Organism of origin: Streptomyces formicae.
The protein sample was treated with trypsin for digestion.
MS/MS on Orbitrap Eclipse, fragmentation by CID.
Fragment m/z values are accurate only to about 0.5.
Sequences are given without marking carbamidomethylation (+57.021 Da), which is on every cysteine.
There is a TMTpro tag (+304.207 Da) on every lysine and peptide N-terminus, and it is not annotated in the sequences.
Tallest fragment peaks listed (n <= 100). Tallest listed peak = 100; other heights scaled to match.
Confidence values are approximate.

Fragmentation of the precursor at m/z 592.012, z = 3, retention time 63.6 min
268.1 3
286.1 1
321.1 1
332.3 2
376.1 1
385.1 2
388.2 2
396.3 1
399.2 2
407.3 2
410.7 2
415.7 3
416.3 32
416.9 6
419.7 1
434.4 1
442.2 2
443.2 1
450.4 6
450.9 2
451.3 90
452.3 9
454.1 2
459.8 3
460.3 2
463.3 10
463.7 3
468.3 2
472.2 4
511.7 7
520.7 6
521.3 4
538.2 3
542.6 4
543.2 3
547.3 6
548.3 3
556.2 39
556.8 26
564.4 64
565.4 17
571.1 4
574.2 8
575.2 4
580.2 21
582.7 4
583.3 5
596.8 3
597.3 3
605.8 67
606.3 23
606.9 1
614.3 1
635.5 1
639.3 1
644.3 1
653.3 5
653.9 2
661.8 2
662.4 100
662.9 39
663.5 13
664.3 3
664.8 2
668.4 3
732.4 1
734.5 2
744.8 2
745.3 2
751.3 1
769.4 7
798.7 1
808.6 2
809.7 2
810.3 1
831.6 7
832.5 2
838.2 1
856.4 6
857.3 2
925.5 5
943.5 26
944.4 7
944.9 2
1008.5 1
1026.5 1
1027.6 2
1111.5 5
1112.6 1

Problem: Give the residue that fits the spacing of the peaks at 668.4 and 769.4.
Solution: The observed gap, 101.0, agrees with the residue mass of threonine (T), 101.0.

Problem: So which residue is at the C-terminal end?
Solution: Lysine [K].

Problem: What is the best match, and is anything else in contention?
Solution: YEATSSPAVLK, almost certain

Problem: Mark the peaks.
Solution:
451.3 y1+
564.4 y2+
332.3 y3++
734.5 y4+
831.6 y5+
416.3 y5++
459.8 y6++
468.3 b1+
668.4 b3+
769.4 b4+
856.4 b5+
943.5 b6+
1111.5 b8+
556.2 b8++
605.8 b9++
662.4 b10++
925.5 b6-H2O+
463.3 b6-H2O++
452.3 y1+ M+1
565.4 y2+ M+1
832.5 y5+ M+1
857.3 b5+ M+1
944.4 b6+ M+1
1112.6 b8+ M+1